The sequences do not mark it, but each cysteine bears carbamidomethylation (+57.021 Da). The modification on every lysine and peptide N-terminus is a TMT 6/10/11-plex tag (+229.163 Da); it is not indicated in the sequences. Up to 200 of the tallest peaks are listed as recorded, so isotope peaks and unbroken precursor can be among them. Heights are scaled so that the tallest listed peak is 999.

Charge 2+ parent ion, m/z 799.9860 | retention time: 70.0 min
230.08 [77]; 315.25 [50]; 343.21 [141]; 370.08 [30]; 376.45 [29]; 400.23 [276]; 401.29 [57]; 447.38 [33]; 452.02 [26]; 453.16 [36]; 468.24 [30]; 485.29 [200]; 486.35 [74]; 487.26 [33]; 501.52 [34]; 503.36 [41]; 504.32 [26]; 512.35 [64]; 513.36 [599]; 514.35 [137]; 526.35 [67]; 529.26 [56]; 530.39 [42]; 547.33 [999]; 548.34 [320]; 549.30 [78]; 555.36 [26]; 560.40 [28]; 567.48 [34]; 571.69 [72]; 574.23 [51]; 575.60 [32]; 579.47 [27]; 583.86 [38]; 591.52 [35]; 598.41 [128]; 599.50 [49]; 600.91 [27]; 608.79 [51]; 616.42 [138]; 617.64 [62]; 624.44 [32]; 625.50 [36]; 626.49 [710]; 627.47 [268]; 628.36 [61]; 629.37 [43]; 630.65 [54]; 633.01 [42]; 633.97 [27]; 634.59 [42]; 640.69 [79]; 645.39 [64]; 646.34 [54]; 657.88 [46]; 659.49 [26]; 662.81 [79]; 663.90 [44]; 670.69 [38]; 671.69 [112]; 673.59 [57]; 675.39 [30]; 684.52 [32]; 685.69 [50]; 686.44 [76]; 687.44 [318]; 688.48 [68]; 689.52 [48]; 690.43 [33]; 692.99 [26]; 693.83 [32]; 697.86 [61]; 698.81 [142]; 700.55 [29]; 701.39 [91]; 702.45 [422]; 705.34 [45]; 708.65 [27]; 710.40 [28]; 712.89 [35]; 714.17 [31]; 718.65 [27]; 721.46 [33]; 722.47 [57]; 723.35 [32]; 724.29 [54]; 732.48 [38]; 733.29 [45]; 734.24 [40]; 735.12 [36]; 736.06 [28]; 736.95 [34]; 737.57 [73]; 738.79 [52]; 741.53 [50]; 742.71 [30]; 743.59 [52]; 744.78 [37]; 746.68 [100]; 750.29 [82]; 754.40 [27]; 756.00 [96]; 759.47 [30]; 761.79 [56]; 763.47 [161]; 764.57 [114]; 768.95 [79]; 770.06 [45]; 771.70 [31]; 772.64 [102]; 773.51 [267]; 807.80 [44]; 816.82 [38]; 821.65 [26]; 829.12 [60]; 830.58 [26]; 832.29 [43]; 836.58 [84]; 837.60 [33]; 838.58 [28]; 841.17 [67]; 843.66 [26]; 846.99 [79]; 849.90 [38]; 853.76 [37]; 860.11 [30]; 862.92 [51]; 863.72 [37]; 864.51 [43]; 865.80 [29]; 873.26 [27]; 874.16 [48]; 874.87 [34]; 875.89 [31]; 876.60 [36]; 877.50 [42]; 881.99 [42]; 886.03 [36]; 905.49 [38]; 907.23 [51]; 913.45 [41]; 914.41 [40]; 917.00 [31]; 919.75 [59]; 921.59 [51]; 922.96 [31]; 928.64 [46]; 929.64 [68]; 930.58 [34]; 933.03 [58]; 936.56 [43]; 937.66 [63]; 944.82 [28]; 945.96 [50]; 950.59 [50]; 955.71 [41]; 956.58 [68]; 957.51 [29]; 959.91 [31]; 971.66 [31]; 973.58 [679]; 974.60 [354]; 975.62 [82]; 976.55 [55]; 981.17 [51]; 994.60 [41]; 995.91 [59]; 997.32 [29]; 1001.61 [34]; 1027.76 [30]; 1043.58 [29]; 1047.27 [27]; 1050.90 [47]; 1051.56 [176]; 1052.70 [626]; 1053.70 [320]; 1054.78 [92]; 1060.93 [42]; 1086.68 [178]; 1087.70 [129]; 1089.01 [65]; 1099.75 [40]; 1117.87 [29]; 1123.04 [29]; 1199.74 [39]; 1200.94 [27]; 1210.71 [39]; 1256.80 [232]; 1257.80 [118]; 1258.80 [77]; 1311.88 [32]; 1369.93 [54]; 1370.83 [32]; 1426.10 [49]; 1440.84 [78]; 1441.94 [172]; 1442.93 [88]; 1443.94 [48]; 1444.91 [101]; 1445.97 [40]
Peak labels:
547.33,y5
763.47,y7 +TD
876.60,y8 +L
973.58,y9 +P
1086.68,y10 +L
1199.74,y11 +L
1256.80,y12 +G
343.21,b1 +L
400.23,b2 +G
513.36,b3 +L
626.49,b4 +L
836.58,b6 +PL
937.66,b7 +T
1052.70,b8 +D
1210.71,b10 +GT
1311.88,b11 +T
645.39,y6-NH3
956.58,y9-NH3
315.25,a1
485.29,a3
598.41,a4
401.29,b2 isotope
514.35,b3 isotope
548.34,y5 isotope
627.47,b4 isotope
837.60,b6 isotope
957.51,y9-NH3 isotope
974.60,y9 isotope
1053.70,b8 isotope
1087.70,y10 isotope
1200.94,y11 isotope
1257.80,y12 isotope
Peptide candidates:
#1 LGLLPLTDGTTLR [0.99]
Calculated monoisotopic mass: 1597.9606 Da | Precursor error: -2.0 ppm | Bonds covered: 10 of 12 | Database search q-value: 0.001 | Source protein: Uncharacterized protein (PECAL_4P13950, A0A8J2SJK4) | Location: 98-110 | Taxon: Pelagomonas calceolata | Order taken from the database: G9-T10, L12-R13

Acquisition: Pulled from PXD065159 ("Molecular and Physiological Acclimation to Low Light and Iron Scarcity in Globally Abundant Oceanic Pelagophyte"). Sample source (organism): Pelagomonas calceolata. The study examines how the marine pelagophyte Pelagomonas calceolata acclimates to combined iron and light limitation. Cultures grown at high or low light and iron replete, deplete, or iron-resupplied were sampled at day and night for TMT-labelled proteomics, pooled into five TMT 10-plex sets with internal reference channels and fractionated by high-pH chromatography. Cell pellets lysed, proteins reduced, alkylated, trypsin digested, C18 desalted, TMT10plex labelled with pooled reference channels, five sets fractionated by high-pH C18 and analysed on an LTQ Orbitrap Velos. Protease: trypsin. MS2 spectra: CID, acquired on LTQ Orbitrap Velos. Expect fragment mass errors of up to 0.5 m/z.